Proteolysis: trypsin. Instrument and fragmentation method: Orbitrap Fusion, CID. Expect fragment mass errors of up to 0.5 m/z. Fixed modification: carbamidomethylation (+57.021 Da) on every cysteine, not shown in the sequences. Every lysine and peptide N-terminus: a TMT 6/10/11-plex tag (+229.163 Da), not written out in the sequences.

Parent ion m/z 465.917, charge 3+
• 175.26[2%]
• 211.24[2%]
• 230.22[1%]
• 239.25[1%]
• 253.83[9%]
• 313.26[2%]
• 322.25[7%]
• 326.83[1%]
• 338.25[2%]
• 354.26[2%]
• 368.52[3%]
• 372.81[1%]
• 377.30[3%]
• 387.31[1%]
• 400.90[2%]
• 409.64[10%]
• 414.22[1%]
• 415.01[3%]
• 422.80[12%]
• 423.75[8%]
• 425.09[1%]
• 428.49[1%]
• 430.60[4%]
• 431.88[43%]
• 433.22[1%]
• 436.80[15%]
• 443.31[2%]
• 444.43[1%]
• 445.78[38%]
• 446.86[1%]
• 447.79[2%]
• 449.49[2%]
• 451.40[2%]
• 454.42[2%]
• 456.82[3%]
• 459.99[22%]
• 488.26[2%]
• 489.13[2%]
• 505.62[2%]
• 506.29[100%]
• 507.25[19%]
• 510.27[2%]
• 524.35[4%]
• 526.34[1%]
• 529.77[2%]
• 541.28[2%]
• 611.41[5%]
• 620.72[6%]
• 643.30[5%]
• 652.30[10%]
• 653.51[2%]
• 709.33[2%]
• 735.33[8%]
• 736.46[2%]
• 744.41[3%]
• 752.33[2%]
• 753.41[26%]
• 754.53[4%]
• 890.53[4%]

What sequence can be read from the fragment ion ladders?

Precursor m/z 465.917 at 3+ works out to 1394.729 Da neutral mass.

With water plus a proton (19.018) as the starting point, the y ladder from the C-terminus reads:
y1 175.26: +156.24 = R
y ion 506.29: +331.03 = residues left unassigned
y ion 643.30: +137.01 = H
y ion 744.41: +101.11 = T
Going from the last y ion to the whole peptide (MH+): 651.33 = residues left unassigned

b-ion ladder, read starting at the N-terminus, from a single proton (1.007):
b1 377.30: +376.29 = F with the terminal +229.16
b2 524.35: +147.05 = F
b3 652.30: +127.95 = Q
b4 753.41: +101.11 = T
b5 890.53: +137.12 = H

These singly charged ions give only part of the sequence: FFQTH[331.03 Da]R.

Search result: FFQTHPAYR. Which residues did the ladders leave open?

- PAY: calculated 331.153, observed 331.03
Calculated mass 1394.730 Da; observed 1394.729 Da.

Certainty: 99%
Annotation: 175.26 (y1); 253.83 (y4^2+); 322.25 (y5^2+); 377.30 (b1); 436.80 (y7^2+ or b5-H2O^2+); 445.78 (b5^2+); 459.99 (precursor-H2O^3+); 506.29 (y4); 507.25 (y4 M+1); 524.35 (b2); 611.41 (b8^2+); 643.30 (y5); 652.30 (b3); 744.41 (y6); 753.41 (b4); 754.53 (b4 M+1); 890.53 (b5)